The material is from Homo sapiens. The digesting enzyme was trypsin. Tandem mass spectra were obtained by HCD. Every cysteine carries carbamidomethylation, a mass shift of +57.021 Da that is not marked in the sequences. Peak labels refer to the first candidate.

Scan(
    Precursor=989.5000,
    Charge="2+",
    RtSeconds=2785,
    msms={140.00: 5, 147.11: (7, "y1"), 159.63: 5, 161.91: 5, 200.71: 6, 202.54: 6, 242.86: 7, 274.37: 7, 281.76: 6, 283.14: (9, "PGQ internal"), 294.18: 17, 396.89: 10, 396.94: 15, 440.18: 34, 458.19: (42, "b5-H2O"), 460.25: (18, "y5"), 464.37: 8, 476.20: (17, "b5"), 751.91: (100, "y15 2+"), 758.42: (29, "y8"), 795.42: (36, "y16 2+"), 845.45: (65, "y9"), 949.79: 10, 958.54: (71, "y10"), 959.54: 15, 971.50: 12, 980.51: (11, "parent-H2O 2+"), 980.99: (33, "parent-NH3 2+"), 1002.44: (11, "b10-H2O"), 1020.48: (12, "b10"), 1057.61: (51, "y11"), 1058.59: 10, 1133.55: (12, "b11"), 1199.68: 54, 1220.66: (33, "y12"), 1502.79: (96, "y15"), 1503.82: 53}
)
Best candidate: ESATSPGQYVLSGLQGGQAK
Estimated confidence: high
Molecular formula: C84H136N24O31
Intensity explained: 70%
From protein: SHC-transforming protein 4 (SHC4, Q6S5L8)
Taxon: Homo sapiens
Residues the ladder does not order: E1-T4, P6-Q8, G13-Q15, G16-A19